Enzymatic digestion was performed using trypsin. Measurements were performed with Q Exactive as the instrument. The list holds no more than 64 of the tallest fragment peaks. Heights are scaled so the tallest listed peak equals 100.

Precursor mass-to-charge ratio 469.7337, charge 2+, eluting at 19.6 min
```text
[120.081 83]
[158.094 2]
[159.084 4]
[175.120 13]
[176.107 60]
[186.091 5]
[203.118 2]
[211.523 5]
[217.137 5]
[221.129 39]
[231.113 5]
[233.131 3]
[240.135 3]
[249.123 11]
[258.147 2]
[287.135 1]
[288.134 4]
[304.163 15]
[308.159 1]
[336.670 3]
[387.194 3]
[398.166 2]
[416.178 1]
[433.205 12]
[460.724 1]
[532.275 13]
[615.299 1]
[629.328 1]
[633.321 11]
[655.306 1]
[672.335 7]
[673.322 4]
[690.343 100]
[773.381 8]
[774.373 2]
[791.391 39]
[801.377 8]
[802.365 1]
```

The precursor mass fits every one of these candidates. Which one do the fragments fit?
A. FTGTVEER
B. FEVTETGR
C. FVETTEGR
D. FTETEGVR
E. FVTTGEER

Candidate A: FTGTVEER. Count of matched b and y ions: 8 for A, 2 for B, 2 for C, 4 for D and 4 for E.

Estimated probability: 0.99
Peak identities:
m/z 120.081: Imm-F
m/z 158.094: y1-NH3+
m/z 175.120: y1+
m/z 221.129: a2+
m/z 231.113: b2-H2O+
m/z 240.135: GTV-H2O internal
m/z 249.123: b2+
m/z 258.147: GTV internal
m/z 287.135: y2-NH3+
m/z 288.134: b3-H2O+
m/z 304.163: y2+
m/z 308.159: y5-H2O++
m/z 336.670: y6-H2O++
m/z 387.194: y7-H2O++
m/z 416.178: y3-NH3+
m/z 433.205: y3+
m/z 460.724: precursor-H2O++
m/z 532.275: y4+
m/z 633.321: y5+
m/z 672.335: y6-H2O+
m/z 673.322: y6-NH3+
m/z 690.343: y6+
m/z 773.381: y7-H2O+
m/z 791.391: y7+